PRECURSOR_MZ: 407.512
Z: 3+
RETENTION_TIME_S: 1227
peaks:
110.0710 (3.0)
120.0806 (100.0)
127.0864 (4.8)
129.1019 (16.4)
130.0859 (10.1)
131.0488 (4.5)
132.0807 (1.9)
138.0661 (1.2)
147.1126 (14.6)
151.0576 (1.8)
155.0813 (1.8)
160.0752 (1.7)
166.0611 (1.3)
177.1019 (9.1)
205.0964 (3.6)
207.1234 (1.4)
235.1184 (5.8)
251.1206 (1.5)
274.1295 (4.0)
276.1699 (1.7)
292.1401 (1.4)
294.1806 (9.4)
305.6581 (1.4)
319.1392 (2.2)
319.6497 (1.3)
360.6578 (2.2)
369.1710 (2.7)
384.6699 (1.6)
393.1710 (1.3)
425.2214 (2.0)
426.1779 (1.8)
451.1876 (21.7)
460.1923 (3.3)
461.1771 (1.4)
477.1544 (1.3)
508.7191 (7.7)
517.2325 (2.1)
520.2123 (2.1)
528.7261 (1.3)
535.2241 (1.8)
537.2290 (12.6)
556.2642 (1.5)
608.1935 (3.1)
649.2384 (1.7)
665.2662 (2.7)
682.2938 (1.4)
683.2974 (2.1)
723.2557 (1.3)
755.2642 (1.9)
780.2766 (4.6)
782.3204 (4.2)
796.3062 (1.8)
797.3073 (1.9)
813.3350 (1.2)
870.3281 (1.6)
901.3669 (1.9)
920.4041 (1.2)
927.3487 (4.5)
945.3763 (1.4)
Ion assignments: 147.11 = y(1) | 294.18 = y(2) | 425.22 = y(3) | 556.26 = y(4) | 782.32 = y(6) | 460.19 = y(7)^2 | 508.72 = y(8)^2 | 537.23 = y(9)^2 | 205.10 = b(2) | 665.27 = b(6) | 796.31 = b(7) | 927.35 = b(8) | 129.10 = y(1)-H2O | 130.09 = y(1)-NH3 | 276.17 = y(2)-H2O | 901.37 = y(7)-H2O | 451.19 = y(7)-H2O^2 | 177.10 = a(2) | 127.09 = int GP-CO | 155.08 = int GP | 207.12 = int PH-CO | 235.12 = int PH | 292.14 = int GPH | 461.18 = int PHQ[Ammonia-loss]D | 723.26 = int PHQ[Ammonia-loss]DMM | 110.07 = H immonium | 120.08 = F immonium
What it could be:
* FGPHQ[Ammonia-loss]DMMFK [70%]

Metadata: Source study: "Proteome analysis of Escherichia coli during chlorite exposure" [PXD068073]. The sample was sourced from Escherichia coli. Proteins were proteolysed with trypsin. MS used: Orbitrap Astral.